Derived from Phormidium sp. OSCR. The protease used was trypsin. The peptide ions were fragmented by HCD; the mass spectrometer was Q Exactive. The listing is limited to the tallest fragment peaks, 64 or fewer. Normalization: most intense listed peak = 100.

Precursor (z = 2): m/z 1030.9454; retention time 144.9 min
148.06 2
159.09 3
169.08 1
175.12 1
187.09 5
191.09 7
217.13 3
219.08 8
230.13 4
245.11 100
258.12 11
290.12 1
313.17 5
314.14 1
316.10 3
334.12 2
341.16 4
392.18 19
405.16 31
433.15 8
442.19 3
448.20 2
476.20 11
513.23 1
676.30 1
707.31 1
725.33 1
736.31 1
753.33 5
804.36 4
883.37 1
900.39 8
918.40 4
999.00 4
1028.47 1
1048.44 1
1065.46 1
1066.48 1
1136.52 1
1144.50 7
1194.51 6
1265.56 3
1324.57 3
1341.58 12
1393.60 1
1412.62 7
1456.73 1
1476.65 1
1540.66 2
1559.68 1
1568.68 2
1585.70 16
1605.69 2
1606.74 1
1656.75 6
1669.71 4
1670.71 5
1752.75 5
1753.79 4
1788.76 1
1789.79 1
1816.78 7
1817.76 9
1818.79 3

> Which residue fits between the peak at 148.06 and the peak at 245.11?
It works out to 97.05, which fits proline (P) (residue mass 97.05).

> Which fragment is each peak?
m/z 148.06: y1
m/z 159.09: W immonium
m/z 191.09: int(M[+15.9949]A-CO)
m/z 219.08: int(M[+15.9949]A)
m/z 230.13: a2
m/z 245.11: y2
m/z 258.12: b2
m/z 314.14: int(PTD)
m/z 334.12: int(WM[+15.9949])
m/z 341.16: b3-CH4SO
m/z 392.18: y3
m/z 405.16: b3
m/z 442.19: int(PTDQ)
m/z 448.20: a4
m/z 476.20: b4
m/z 676.30: int(PTDQPH)
m/z 736.31: y12-NH3^2+
m/z 753.33: int(PHQNFE)
m/z 1144.50: y9
m/z 1393.60: b12
m/z 1540.66: b13
m/z 1568.68: y13-NH3
m/z 1585.70: y13
m/z 1669.71: b14
m/z 1670.71: b14 13C
m/z 1816.78: b15

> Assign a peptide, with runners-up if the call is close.
1. AWM[+15.9949]APTDQPHQNFEFPE	99%

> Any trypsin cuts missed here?
No missed sites.

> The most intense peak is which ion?
That's y2 at m/z 245.11, in other words the last 2 residues (PE), charge 1+.

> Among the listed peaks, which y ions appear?
y1, y2, y3, y9 and y13.

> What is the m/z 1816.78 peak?
m/z 1816.78 is b15: the first 15 residues (AWMAPTDQPHQNFEF), charge 1+.